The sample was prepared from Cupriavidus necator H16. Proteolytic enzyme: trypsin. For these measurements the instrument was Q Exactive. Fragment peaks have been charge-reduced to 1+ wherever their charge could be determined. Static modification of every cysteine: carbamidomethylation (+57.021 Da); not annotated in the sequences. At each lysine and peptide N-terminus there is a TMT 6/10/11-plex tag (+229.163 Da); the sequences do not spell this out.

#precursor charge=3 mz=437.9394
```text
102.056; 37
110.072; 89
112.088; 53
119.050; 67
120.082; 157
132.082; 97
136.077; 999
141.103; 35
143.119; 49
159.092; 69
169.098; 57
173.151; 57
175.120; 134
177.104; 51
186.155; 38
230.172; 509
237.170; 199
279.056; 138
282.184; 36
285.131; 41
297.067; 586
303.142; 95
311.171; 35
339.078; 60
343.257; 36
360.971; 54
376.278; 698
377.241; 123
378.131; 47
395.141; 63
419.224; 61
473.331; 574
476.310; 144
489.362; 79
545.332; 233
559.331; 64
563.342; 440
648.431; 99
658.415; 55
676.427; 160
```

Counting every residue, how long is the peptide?
Residues: 7.

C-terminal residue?
Lysine, i.e. K.

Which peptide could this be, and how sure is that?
{"FVSLYPK": "very strong"}

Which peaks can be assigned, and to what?
F immonium 120.082 | Y immonium 136.077 | intact tag 230.172 | y(2)²⁺ 237.170 | y(1) 376.278 | b(1) 377.241 | y(2) 473.331 | b(2) 476.310 | b(3)-H2O 545.332 | b(3) 563.342 | a(4) 648.431 | b(4)-H2O 658.415 | b(4) 676.427

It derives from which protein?
Acyl-CoA thioesterase (H16_A1500, Q0KBI9), residues 155 to 161.

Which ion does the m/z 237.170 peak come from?
Ion: y(2)²⁺. m/z: 237.170. Corresponds to the last 2 residues (PK), charge 2+.